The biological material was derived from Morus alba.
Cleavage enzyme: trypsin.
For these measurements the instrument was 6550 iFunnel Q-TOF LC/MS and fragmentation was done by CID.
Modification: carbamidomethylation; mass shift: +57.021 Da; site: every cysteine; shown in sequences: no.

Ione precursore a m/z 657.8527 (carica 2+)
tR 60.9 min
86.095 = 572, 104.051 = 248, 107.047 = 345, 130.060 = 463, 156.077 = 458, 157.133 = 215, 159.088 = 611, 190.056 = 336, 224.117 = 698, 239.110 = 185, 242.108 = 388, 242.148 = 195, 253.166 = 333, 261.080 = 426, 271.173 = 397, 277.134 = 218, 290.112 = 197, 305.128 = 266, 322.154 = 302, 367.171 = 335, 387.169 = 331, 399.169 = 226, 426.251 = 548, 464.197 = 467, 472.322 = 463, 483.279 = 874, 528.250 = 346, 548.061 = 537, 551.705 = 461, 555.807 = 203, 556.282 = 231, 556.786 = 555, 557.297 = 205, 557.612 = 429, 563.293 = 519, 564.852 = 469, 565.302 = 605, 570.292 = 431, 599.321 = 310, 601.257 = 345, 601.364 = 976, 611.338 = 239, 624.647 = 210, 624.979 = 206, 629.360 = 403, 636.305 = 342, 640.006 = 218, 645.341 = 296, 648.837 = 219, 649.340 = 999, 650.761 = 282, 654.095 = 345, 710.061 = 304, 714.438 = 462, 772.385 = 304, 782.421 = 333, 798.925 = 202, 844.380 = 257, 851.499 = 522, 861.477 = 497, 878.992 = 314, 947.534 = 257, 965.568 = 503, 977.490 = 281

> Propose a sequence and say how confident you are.
WYNHIEALLR, probability 0.99

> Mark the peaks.
- 472.322: y4
- 601.364: y5
- 714.438: y6
- 851.499: y7
- 426.251: y7 2+
- 965.568: y8
- 483.279: y8 2+
- 464.197: b3
- 601.257: b4
- 271.173: y2-NH3
- 947.534: y8-H2O
- 555.807: y9-H2O 2+
- 322.154: a2
- 648.837: p-H2O 2+
- 649.340: p-NH3 2+
- 86.095: imm(L/I)

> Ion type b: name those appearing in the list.
b3 and b4.

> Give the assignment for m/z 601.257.
The ion observed at m/z 601.257 is b4. It represents the first 4 residues (WYNH), charge 1+.

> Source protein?
Elongation factor 1-delta (L484_004606, W9S9G6, Morus notabilis), residues 675 to 684 (shared; other genes: 1).